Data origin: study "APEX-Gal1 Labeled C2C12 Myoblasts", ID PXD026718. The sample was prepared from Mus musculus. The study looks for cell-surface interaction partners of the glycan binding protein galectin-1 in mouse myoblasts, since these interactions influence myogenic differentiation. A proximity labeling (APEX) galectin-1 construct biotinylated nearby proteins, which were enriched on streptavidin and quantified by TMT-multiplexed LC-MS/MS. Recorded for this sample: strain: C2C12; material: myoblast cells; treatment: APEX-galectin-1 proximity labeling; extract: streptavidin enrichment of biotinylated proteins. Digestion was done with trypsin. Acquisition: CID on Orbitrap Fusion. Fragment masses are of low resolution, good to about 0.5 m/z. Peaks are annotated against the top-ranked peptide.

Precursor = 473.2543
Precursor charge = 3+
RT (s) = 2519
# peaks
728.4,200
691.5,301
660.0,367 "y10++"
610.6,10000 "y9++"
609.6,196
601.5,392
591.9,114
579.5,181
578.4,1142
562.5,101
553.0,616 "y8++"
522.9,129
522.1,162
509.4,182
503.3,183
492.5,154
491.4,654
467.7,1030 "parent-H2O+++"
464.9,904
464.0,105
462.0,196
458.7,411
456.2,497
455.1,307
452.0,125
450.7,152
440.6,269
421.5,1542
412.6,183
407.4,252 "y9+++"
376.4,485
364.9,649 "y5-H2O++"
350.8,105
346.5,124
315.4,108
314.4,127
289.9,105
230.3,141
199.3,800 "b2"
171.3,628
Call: VVDSDRPEGSK(tmt)
ID confidence: very high
Also possible: none found
Modifications: a TMT 6/10/11-plex tag on K11
Calculated monoisotopic mass: 1416.7412 Da
Mass error: -0.1 ppm
Order not fixed by the main ion series: S4-K11